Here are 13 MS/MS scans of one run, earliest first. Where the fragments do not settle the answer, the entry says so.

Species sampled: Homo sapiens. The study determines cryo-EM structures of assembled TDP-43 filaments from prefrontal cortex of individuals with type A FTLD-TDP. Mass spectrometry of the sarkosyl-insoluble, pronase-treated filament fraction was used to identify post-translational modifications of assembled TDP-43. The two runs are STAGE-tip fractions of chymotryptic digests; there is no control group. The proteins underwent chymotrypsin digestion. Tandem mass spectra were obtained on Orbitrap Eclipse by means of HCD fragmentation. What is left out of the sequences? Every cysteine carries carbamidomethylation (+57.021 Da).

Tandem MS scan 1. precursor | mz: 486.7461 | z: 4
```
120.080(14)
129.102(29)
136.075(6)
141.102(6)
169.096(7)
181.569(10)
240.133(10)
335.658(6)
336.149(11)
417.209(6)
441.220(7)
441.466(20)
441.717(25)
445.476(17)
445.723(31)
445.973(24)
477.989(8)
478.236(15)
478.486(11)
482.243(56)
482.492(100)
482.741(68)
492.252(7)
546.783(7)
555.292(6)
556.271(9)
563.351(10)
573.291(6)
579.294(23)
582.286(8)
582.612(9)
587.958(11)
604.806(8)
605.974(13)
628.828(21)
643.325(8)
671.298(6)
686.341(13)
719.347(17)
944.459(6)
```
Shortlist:
#1 QCRKDVGRPQPGRENF, strong
Assigned peaks: Imm-F at 120.08, b5-H2O 2+ at 335.66, b5-NH3 2+ at 336.15, p-H2O 4+ at 482.24, p-NH3 4+ at 482.49, p-NH3 4+ iso1 at 482.74, b4-NH3 at 556.27, b4 at 573.29, y10 2+ at 579.29, b10-NH3 2+ at 604.81, y15 3+ at 605.97, y11 2+ at 628.83, b5-NH3 at 671.30, y12 2+ at 686.34, y6 at 719.35, y8 at 944.46

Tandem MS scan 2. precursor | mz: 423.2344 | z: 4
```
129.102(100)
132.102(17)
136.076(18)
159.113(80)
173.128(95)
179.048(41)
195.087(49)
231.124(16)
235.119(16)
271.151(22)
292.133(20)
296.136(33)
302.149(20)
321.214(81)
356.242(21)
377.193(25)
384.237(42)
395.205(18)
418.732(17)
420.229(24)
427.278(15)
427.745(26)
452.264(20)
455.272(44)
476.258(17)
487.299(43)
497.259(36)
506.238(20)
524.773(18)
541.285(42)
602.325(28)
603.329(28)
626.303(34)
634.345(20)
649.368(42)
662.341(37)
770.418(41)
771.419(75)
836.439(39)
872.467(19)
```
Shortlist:
#1 RNIAVGKDPLEGQRH, strong
Assigned peaks: b2 at 271.15, a3 at 356.24, b3 at 384.24, p-H2O 4+ at 418.73, a4 at 427.28, b8 2+ at 427.75, b4 at 455.27, y4 at 497.26, y5 at 626.30, y7 at 836.44

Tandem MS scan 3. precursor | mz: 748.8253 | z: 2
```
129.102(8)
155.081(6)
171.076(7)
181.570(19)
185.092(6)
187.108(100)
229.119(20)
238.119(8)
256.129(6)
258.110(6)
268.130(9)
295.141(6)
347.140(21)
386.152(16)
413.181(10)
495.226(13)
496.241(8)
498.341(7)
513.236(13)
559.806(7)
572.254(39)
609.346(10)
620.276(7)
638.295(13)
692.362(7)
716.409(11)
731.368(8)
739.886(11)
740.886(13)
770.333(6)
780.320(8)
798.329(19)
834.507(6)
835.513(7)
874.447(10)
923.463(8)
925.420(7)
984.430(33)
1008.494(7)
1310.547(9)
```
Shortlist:
#1 GAEPSAPGGGGSPGACPA, strong
Assigned peaks: internal-PG at 155.08, internal-PS at 185.09, y2 at 187.11, internal-PSA-H2O at 238.12, internal-PSA at 256.13, b3 at 258.11, y3 at 347.14, internal-PGAC at 386.15, internal-PGGGGS at 413.18, b6-H2O at 495.23, b6 at 513.24, y6 at 572.25, b12 at 925.42, y12 at 984.43, b16 at 1310.55

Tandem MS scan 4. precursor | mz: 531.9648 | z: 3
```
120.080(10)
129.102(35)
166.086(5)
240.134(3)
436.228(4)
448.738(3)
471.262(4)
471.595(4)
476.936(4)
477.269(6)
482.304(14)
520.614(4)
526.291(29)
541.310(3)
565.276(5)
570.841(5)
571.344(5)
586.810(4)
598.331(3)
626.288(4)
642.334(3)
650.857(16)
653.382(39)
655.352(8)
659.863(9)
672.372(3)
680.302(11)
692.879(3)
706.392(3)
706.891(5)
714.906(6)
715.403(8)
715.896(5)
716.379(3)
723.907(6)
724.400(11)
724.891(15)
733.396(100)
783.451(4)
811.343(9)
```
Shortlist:
#1 KCGGIDK[+42.0470]RTIEKF, very weak
Assigned peaks: Imm-F at 120.08, y1 at 166.09, y7 2+ at 482.30, p-NH3 3+ at 526.29, b11 2+ at 650.86, y11 2+ at 653.38, b12-NH3 2+ at 706.39, b12-NH3 2+ iso1 at 706.89, b12 2+ at 714.91, b12 2+ iso1 at 715.40, y12-NH3 2+ at 724.89, y12 2+ at 733.40

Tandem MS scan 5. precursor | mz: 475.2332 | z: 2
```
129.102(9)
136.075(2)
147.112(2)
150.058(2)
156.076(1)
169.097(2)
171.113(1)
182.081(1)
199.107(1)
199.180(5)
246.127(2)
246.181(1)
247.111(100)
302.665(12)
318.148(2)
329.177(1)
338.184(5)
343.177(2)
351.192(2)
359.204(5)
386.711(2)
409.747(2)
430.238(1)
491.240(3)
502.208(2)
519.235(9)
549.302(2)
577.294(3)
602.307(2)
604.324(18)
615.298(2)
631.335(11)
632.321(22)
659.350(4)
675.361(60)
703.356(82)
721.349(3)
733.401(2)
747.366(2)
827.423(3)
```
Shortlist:
#1 TTRCLAPM, very strong
Assigned peaks: y1 at 150.06, internal-AP at 169.10, y2 at 247.11, y3 at 318.15, b6-H2O 2+ at 343.18, b3 at 359.20, a4 at 491.24, b4-NH3 at 502.21, b4 at 519.24, a5 at 604.32, b5-NH3 at 615.30, b5 at 632.32, a6 at 675.36, b6 at 703.36, y6 at 747.37

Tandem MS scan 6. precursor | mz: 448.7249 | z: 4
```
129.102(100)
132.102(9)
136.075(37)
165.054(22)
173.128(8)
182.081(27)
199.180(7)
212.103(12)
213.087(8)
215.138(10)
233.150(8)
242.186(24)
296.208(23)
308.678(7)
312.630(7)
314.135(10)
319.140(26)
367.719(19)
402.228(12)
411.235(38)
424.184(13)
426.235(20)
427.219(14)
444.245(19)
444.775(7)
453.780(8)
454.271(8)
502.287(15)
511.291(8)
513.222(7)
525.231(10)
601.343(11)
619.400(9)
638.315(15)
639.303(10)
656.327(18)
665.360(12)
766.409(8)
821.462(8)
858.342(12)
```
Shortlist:
#1 IVRLHDSISEEGHHY, very strong
Assigned peaks: Imm-Y at 136.08, y1 at 182.08, y5-H2O 2+ at 312.63, y2 at 319.14, b6 2+ at 367.72, b7-H2O 2+ at 402.23, b7 2+ at 411.24, b11 3+ at 427.22, b9-H2O 2+ at 502.29, b9 2+ at 511.29, y4 at 513.22, b5 at 619.40, b7 at 821.46, y7 at 858.34

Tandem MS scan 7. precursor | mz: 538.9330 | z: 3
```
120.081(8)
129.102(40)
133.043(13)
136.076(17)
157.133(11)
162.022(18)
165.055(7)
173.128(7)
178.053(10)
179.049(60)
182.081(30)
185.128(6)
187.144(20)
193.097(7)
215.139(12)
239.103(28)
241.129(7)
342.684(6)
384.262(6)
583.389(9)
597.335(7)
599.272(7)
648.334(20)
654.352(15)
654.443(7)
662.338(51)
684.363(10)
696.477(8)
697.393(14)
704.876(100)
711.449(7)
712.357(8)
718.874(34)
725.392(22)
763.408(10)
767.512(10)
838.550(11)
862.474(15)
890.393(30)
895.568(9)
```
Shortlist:
#1 TRLPEGAPARGCGLC, strong
Assigned peaks: Imm-C(cam) at 133.04, y1 at 179.05, b2-NH3 at 241.13, b5 at 597.34, internal-PARGCG at 599.27, b6 at 654.35, b13 2+ at 662.34, a7 at 697.39, b14 2+ at 718.87, b7 at 725.39, y8 at 890.39

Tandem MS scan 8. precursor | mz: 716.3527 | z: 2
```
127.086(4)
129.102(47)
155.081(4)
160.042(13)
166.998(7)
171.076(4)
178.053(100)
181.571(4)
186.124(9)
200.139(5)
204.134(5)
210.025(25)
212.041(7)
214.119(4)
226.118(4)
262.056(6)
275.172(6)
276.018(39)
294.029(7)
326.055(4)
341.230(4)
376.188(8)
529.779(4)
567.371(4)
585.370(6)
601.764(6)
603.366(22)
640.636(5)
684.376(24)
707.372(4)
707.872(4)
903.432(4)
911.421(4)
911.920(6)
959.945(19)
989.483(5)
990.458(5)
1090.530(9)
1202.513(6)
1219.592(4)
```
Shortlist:
#1 NVQTSESGLRGHF, weak
Assigned peaks: a2 at 186.12, b2 at 214.12, y9 at 989.48, y10 at 1090.53

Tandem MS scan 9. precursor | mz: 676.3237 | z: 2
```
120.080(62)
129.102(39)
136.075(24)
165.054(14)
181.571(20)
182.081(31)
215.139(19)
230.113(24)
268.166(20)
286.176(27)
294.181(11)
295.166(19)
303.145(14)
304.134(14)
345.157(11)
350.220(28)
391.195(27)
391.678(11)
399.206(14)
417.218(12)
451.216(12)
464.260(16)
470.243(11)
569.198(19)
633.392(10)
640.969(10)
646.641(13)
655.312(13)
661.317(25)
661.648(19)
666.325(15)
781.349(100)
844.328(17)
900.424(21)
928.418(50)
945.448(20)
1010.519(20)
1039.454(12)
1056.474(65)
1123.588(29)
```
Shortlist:
#1 VLHNSDDFQIY picked at isotope +1, very strong
Assigned peaks: Imm-F at 120.08, Imm-Y at 136.08, y1 at 182.08, y2 at 295.17, b3 at 350.22, b4 at 464.26, b6 at 666.33, b7 at 781.35, a8 at 900.42, b8 at 928.42, b9-NH3 at 1039.45, b9 at 1056.47

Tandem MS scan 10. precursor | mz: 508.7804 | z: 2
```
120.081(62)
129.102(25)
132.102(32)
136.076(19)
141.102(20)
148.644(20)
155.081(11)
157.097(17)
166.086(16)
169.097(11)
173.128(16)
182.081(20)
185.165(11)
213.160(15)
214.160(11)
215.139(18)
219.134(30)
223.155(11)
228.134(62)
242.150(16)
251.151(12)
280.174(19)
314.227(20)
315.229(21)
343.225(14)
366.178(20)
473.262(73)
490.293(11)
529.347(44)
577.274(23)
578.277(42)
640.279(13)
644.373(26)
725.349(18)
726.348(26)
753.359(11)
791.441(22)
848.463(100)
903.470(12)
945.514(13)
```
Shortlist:
#1 APGFDQRLL, very strong
Assigned peaks: Imm-F at 120.08, y1 at 132.10, a2 at 141.10, internal-PG at 155.08, b2 at 169.10, y8 2+ at 473.26, y4 at 529.35, y5 at 644.37, y6 at 791.44, y7 at 848.46, y8 at 945.51

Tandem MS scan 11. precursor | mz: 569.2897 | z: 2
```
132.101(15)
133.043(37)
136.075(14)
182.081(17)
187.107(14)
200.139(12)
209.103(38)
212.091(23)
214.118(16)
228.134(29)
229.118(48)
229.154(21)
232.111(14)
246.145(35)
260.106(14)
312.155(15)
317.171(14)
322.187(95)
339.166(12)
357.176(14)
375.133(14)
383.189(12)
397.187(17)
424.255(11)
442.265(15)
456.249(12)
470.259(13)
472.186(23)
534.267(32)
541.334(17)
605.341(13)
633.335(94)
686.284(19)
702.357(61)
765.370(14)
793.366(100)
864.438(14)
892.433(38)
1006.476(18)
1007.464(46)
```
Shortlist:
#1 AHLPDVCVNL, very strong
Assigned peaks: y1 at 132.10, Imm-C(cam) at 133.04, b2 at 209.10, internal-VN at 214.12, y2-H2O at 228.13, y2-NH3 at 229.12, internal-VC-CO at 232.11, y2 at 246.15, internal-VC at 260.11, internal-PDV at 312.16, b6 2+ at 317.17, b3 at 322.19, internal-DVC at 375.13, b7 2+ at 397.19, internal-PDVC at 472.19, b5 at 534.27, a6 at 605.34, b6 at 633.34, a7 at 765.37, b7 at 793.37, a8 at 864.44, b8 at 892.43, b9 at 1006.48

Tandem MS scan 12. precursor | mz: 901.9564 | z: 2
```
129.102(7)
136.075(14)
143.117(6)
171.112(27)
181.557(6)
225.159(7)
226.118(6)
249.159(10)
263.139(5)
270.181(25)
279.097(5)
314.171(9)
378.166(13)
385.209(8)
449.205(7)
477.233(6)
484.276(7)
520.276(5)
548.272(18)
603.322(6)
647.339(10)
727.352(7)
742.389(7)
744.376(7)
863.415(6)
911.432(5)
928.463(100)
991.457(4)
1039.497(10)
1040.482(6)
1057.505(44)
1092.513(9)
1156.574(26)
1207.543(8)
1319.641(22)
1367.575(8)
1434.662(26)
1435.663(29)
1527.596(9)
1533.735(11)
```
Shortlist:
#1 VAVVDYVEPSPQGTRW, very strong
Assigned peaks: Imm-Y at 136.08, a2 at 143.12, b2 at 171.11, internal-PQ at 226.12, internal-YV at 263.14, b3 at 270.18, internal-DY at 279.10, internal-VVD at 314.17, internal-VDY at 378.17, internal-AVVD at 385.21, internal-VVDY at 477.23, b5 at 484.28, b6 at 647.34, y6-NH3 at 727.35, y6 at 744.38, y8-NH3 at 911.43, y8 at 928.46, y9-H2O at 1039.50, y9-NH3 at 1040.48, y9 at 1057.51, y11 at 1319.64, y12 at 1434.66, y12 iso1 at 1435.66, y13 at 1533.74

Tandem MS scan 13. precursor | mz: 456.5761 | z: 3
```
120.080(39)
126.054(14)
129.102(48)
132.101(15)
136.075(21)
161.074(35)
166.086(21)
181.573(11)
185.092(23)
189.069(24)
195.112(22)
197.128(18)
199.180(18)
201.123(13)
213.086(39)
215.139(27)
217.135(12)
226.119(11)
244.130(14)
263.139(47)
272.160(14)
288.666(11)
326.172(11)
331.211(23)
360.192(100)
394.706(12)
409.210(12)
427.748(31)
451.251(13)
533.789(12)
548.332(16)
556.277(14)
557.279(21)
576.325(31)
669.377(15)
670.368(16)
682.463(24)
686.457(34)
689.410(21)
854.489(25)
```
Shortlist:
#1 GMLPDPKNVHIF, strong
Assigned peaks: Imm-F at 120.08, a2 at 161.07, y1 at 166.09, b2 at 189.07, internal-LPD at 326.17, y7 2+ at 427.75, y9 2+ at 533.79, internal-PKNVH at 576.33, internal-PKNVHI at 689.41, y7 at 854.49